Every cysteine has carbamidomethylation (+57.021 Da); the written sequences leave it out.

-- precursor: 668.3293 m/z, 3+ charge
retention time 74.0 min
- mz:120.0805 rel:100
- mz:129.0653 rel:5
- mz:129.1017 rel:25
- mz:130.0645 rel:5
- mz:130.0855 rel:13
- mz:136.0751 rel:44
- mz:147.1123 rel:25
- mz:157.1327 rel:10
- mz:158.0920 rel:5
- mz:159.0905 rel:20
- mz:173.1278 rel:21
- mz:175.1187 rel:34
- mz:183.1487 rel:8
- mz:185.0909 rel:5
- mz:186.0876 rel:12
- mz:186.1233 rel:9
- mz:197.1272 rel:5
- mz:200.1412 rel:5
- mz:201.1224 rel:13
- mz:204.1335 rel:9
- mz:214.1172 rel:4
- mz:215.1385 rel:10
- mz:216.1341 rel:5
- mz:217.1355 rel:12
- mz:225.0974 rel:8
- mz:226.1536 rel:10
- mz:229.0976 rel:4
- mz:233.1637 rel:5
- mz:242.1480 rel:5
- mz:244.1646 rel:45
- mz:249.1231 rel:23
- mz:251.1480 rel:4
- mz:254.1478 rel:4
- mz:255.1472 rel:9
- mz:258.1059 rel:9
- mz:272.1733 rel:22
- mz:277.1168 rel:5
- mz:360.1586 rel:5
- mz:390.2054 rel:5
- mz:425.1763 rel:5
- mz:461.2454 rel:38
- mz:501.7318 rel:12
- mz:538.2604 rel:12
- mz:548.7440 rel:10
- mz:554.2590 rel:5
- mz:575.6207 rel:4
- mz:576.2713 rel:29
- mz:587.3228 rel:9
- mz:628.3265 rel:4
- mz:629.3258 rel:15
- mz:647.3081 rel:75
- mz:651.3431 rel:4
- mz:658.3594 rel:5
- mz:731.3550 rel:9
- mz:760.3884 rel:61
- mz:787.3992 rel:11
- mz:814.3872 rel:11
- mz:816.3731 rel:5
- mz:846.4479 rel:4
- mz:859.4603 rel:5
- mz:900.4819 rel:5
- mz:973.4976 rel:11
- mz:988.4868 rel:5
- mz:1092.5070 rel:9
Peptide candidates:
* WLQEAETTANVLADASQR (90%)
Share of listed intensity explained: 34%; Species: Mus musculus; Residues the ladder does not order: W1-A9, S16-Q17
Assigned peaks: 175.12 -> y1+, 390.21 -> y3+, 461.25 -> y4+, 576.27 -> y5+, 647.31 -> y6+, 760.39 -> y7+, 859.46 -> y8+, 973.50 -> y9+, 158.09 -> y1-NH3+, 272.17 -> a2+, 258.11 -> internal-ADA, 159.09 -> imm W
Looks chimeric with: LHEDHLEQVLEAAAQAAR/3 at m/z 667.67, with 251.15 -> b2+, 587.32 -> y6+, 658.36 -> y7+, 787.40 -> y8+, 900.48 -> y9+

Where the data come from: The sample is from Mus musculus. Recorded for this sample: material: male germ cells; fraction: fraction 2. Cleaved with trypsin. Acquisition: HCD on Q Exactive HF.